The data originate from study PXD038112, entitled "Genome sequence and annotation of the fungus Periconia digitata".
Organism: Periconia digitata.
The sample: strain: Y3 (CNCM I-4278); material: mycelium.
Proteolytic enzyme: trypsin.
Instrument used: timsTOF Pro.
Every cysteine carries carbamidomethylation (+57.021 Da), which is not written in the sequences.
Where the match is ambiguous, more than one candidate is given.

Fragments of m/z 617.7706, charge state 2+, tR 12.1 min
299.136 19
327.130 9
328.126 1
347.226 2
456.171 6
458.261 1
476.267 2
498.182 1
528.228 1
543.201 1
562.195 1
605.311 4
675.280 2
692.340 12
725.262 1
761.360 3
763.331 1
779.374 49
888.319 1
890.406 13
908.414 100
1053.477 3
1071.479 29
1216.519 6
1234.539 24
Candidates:
1. YYESSEELSK [0.99]
Elemental formula: C54H79N11O22
Mass error: -10.9 ppm
Share of listed intensity explained: 95%
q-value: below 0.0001
Protein's organism: Periconia digitata
Stretches of unproven order: L8-K10
Interpreted peaks:
a2	299.136
b2	327.130
y3	347.226
b3	456.171
y4-H2O	458.261
y4	476.267
b4	543.201
y5	605.311
y6	692.340
y7-H2O	761.360
y7	779.374
b7	888.319
y8-H2O	890.406
y8	908.414
y9-H2O	1053.477
y9	1071.479
precursor	1234.539